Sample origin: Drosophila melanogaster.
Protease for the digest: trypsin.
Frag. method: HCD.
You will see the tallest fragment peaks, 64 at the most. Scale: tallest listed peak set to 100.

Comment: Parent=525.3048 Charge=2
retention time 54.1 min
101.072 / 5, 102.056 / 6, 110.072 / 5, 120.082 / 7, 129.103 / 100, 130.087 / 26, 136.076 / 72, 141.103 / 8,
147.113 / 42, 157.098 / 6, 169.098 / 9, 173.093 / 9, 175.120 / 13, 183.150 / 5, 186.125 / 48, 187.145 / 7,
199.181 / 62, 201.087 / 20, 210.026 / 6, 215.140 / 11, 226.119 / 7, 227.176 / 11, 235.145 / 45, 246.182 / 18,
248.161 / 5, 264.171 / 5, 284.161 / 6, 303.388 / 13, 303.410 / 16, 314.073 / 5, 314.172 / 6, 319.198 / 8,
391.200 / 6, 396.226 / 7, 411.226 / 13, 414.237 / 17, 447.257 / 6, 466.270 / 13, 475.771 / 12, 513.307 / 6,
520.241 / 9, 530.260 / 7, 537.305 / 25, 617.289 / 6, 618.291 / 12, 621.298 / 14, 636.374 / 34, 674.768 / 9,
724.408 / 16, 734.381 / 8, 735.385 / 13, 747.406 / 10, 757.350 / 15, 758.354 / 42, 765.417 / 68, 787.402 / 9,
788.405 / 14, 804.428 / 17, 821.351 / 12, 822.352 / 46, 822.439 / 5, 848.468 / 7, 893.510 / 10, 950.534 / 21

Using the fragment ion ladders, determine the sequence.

The precursor at m/z 525.3048, charge 2+, has a neutral mass of 1048.595 Da.

In the y series, reading runs from the C-terminus and begins at water plus a proton (19.018):
y1 147.113: +128.095 = K
y2 246.182: +99.069 = V
y4 466.270: +220.088 = maybe G + Y; order not shown
y5 537.305: +71.035 = A
y6 636.374: +99.069 = V
y7 765.417: +129.043 = E
y8 893.510: +128.093 = K
y9 950.534: +57.024 = G
Mass difference, last y ion to MH+: 99.07 = V

Here is the b series, read from the N-terminus and starting from a proton (1.007):
b(n) 157.098: +156.091 = maybe R, or G + V; order not shown
b(n) 414.237: +257.139 = maybe E + K, or R + T; order not shown
b(n) 513.307: +99.070 = V
b(n) 804.428: +291.121 = maybe Q + Y; order not shown
Subtracting water and the last b ion from MH+: 227.16 = maybe K + V; order not shown

Sequence with mass gaps: VGKEVA[gap 220.088]VK.

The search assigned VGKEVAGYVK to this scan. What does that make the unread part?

Gap 220.088 -> GY (220.085)
Its calculated mass is 1048.592 Da, and the precursor gives 1048.595.

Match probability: 0.99
Annotation:
102.056: E immonium
129.103: a2
130.087: y1-NH3
136.076: Y immonium
147.113: y1
157.098: b2
186.125: internal-GK
246.182: y2
284.161: b6-NH3++
391.200: internal-VAGY
396.226: b4-H2O
414.237: b4
447.257: y8++
466.270: y4
475.771: y9++
513.307: b5
537.305: y5
636.374: y6
747.406: y7-H2O
765.417: y7
787.402: b8-NH3
804.428: b8
893.510: y8
950.534: y9